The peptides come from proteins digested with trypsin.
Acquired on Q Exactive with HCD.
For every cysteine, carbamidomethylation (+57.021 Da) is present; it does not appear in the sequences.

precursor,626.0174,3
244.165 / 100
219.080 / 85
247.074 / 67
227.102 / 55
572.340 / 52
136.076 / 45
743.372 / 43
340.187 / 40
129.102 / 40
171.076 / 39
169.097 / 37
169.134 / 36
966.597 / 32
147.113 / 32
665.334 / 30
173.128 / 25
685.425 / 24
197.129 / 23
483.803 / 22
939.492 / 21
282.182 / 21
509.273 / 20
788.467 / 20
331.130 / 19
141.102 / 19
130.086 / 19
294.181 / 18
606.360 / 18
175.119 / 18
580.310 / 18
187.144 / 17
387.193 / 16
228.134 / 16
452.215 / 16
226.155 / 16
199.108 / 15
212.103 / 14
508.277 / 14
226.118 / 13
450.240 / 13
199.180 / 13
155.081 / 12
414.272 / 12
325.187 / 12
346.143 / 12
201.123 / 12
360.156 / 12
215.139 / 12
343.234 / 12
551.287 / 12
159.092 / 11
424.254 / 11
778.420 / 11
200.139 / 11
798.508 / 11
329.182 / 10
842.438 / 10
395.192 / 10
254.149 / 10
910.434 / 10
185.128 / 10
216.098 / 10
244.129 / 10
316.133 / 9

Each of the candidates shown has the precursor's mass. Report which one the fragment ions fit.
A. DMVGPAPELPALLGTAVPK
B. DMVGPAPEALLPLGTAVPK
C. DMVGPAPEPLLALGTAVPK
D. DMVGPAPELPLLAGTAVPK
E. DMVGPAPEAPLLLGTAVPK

The peptide is DMVGPAPELPALLGTAVPK (A).

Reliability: very strong
Peak annotations:
* 129.102 = y1-H2O
* 130.086 = y1-NH3
* 147.113 = y1
* 219.080 = a2
* 226.118 = int. GPA
* 226.155 = y2-H2O
* 244.165 = y2
* 247.074 = b2
* 254.149 = int. VGP
* 282.182 = int. LPA
* 325.187 = int. VGPA
* 329.182 = int. GTAV
* 340.187 = int. PEL
* 343.234 = y3
* 346.143 = b3
* 395.192 = int. PAPE
* 414.272 = y4
* 483.803 = y10++
* 508.277 = int. PAPEL
* 572.340 = y6
* 685.425 = y7
* 798.508 = y8
* 910.434 = b9
* 966.597 = y10